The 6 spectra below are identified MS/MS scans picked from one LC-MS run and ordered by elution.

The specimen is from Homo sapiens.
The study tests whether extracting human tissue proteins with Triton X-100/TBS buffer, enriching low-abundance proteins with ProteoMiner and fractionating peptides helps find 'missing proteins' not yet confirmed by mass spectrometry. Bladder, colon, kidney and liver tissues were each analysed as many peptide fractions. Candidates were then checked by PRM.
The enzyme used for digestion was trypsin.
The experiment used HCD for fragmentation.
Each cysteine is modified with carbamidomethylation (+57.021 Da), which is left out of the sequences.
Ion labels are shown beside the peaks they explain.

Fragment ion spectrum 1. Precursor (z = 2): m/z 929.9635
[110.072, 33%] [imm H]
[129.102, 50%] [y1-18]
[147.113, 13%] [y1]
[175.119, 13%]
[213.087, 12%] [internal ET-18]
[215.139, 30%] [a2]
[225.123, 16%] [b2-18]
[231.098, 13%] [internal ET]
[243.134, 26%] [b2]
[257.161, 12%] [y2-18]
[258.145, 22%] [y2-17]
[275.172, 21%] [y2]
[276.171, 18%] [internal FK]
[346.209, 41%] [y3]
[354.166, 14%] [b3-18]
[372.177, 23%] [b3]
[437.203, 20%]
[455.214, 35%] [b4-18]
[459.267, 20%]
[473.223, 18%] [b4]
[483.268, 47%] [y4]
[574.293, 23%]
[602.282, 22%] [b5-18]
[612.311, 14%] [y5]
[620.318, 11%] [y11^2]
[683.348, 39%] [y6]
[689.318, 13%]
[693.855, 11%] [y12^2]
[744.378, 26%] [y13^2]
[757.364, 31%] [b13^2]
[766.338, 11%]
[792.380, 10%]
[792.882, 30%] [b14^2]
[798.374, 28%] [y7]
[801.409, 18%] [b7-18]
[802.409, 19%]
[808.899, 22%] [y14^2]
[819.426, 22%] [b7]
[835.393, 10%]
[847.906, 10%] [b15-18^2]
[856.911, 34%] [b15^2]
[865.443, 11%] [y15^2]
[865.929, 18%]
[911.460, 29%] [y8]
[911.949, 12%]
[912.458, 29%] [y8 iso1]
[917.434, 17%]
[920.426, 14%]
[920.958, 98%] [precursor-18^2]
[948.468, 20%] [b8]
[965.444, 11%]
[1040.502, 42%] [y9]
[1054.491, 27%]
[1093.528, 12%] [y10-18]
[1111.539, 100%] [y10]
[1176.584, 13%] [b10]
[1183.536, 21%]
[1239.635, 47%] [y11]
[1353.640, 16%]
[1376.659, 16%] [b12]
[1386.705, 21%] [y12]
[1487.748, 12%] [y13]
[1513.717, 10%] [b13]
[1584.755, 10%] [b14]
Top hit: ELETFKAELDAEHAQK
Match probability: 0.99
PTMs: none | Chemical formula: C81H127N21O29 | Calculated mass: 1857.9109 Da | Precursor mass error: +0.9 ppm | Protein's organism: Homo sapiens | Stretches of unproven order: none
Likely interfering peptide: STSTQGLEHDLDDVNAR (2+), giving 175.119 [y1], 459.267 [y4], 574.293 [y5], 689.318 [y6], 802.409 [y7], 917.434 [y8], 1054.491 [y9], 1183.536 [y10], 1353.640 [y12]

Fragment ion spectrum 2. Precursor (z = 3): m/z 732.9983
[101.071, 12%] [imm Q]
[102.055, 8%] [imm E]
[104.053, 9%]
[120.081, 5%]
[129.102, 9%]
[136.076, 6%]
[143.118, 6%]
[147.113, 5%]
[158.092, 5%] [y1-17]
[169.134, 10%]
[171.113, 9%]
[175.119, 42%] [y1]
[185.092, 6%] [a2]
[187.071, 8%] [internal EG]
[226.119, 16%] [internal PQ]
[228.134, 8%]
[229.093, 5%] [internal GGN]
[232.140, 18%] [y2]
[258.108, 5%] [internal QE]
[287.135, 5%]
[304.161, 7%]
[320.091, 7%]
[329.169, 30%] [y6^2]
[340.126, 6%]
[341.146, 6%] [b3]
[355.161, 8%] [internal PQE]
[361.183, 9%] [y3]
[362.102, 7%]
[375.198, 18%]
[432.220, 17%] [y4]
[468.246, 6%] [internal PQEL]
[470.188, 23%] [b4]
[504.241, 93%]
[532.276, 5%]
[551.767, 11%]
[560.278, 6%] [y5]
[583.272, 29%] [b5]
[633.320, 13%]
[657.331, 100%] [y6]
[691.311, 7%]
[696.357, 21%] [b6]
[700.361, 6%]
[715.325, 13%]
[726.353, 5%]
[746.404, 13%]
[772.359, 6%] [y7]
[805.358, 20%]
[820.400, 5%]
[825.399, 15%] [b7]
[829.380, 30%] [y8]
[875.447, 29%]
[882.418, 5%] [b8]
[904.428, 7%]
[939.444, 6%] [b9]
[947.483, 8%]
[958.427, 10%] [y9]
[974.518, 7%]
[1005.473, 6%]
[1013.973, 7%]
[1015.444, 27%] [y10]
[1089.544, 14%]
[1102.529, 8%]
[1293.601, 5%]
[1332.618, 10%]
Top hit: DPQELLEGGNQGEGDPQAEGR via the M+1 peak
Match probability: 0.90
PTMs: none | Chemical formula: C88H138N28O38 | Calculated mass: 2194.9727 Da | Protein's organism: Homo sapiens | Stretches of unproven order: D1-Q3, N10-Q11
Likely interfering peptide: MDDPTVNWSNER (2+), giving 304.161 [y2], 362.102 [b3], 691.311 [y5], 805.358 [y6], 904.428 [y7], 1005.473 [y8], 1102.529 [y9]

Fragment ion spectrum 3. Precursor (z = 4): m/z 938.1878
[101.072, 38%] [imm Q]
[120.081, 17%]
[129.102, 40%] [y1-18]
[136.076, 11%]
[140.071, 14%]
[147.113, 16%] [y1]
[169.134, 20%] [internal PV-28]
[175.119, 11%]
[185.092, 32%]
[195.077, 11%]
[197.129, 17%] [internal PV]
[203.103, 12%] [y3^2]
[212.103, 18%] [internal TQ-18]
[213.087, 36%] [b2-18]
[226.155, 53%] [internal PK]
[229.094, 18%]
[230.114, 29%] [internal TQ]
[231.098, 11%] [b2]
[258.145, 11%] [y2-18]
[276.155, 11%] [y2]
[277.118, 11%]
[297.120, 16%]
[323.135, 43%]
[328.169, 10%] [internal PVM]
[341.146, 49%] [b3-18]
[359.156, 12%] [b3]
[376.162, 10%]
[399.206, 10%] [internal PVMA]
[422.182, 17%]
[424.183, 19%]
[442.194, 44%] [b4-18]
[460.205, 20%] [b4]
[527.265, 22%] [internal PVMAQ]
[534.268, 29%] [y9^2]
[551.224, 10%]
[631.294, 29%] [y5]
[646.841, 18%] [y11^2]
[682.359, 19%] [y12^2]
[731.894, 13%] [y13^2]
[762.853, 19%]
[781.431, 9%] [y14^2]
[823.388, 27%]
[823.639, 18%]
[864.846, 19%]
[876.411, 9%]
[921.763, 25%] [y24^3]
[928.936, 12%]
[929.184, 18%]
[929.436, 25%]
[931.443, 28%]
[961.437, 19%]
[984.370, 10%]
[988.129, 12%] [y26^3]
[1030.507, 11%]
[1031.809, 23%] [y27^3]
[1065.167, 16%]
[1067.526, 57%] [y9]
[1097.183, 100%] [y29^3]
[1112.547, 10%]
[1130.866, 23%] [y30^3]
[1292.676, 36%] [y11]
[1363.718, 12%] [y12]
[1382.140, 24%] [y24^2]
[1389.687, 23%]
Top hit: ETQTPVMAQPKEDEEEDDDVVAPKPPIEPEEEK via the M+1 peak
Match probability: 0.90
PTMs: none | Chemical formula: C159H250N38O64S | Calculated mass: 3747.7197 Da | Protein's organism: Homo sapiens | Stretches of unproven order: E1-T2, P5-V6, A8-Q9, P10-D19, P23-K24, P25-E28, P29-E30

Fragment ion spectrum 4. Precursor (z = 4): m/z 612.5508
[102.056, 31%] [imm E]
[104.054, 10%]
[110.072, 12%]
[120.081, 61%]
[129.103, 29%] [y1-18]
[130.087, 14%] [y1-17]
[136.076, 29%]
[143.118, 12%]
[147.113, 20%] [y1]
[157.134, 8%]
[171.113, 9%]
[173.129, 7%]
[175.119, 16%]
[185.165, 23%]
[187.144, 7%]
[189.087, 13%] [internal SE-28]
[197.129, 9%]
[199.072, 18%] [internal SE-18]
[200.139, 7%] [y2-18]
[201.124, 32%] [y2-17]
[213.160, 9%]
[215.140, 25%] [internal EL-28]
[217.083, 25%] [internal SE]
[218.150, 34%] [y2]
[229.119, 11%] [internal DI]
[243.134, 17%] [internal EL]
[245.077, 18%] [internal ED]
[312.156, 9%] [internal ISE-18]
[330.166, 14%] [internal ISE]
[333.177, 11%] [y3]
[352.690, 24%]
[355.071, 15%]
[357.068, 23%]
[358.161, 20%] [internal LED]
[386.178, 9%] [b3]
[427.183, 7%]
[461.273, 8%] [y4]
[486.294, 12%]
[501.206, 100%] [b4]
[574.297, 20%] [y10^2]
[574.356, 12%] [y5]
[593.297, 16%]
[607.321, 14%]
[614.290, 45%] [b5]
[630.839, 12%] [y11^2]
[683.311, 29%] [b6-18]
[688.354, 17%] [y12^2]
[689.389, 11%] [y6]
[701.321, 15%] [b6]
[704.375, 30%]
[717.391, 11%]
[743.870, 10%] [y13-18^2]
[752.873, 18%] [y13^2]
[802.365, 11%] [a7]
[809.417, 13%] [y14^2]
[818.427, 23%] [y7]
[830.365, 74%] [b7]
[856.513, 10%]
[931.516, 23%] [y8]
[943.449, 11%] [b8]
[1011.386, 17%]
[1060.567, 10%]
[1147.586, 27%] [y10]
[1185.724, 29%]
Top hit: RNDDISELEDLSELEDLKDAK
Match probability: 0.99
PTMs: none | Chemical formula: C101H167N27O43 | Calculated mass: 2446.1711 Da | Precursor mass error: +1.2 ppm | Protein's organism: Homo sapiens | Stretches of unproven order: R1-D3, S12-E13

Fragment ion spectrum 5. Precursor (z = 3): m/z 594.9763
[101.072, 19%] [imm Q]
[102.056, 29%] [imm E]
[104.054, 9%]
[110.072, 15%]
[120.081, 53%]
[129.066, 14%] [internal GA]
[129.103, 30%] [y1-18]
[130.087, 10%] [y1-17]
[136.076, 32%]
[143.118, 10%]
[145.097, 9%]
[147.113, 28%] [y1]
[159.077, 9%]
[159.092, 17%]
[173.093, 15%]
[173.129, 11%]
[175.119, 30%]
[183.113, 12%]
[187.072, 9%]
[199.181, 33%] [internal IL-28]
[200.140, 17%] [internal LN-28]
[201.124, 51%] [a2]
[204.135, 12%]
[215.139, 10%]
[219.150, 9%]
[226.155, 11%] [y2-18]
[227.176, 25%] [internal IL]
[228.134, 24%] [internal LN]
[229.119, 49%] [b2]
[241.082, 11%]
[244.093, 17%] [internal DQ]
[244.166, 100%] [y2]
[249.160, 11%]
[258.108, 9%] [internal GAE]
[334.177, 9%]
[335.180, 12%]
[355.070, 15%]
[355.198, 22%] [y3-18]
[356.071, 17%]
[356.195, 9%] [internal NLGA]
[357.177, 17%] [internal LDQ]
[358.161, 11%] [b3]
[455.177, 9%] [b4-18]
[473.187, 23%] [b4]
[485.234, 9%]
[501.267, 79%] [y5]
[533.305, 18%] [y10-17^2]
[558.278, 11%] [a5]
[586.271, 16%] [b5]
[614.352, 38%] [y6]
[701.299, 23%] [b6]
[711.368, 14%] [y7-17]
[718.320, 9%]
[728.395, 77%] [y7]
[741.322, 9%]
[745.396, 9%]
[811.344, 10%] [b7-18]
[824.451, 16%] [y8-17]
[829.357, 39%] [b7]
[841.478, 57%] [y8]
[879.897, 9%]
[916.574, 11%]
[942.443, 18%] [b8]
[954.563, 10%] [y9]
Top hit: VEEDLDQILNLGAEPK
Match probability: 0.99
PTMs: none | Chemical formula: C77H127N19O29 | Calculated mass: 1781.9047 Da | Precursor mass error: +1.3 ppm | Protein's organism: Homo sapiens | Stretches of unproven order: V1-E2, G12-E14

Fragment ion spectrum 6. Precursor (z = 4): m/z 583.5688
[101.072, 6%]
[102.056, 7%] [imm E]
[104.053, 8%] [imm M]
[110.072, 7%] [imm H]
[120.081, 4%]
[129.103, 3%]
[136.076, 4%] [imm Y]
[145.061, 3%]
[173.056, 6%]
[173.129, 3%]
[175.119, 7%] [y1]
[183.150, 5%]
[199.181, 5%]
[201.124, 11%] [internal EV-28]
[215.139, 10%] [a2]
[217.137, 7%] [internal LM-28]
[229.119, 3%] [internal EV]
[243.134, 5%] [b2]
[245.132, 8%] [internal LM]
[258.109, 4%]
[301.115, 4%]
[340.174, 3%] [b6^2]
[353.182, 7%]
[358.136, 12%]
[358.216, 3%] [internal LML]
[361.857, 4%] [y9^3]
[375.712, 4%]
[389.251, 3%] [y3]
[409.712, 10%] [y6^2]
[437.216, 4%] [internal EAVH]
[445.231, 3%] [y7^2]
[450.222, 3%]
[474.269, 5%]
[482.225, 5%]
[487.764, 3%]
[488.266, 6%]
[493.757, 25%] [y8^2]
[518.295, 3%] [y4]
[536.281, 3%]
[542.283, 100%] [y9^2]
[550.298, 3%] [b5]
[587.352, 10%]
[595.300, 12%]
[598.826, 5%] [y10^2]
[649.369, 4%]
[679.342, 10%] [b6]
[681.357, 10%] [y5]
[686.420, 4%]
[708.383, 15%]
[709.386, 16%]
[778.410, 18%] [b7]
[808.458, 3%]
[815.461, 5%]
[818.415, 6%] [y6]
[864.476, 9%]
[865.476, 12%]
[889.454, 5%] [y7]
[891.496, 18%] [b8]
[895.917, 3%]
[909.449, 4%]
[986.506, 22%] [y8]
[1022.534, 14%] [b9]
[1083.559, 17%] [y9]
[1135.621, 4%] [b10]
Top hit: LEAVHEVLMLLPPAHYETLR
Match probability: 0.99
PTMs: none | Chemical formula: C107H171N27O29S | Calculated mass: 2330.2457 Da | Precursor mass error: +0.2 ppm | Protein's organism: Homo sapiens | Stretches of unproven order: L1-E2, A3-H5, T18-L19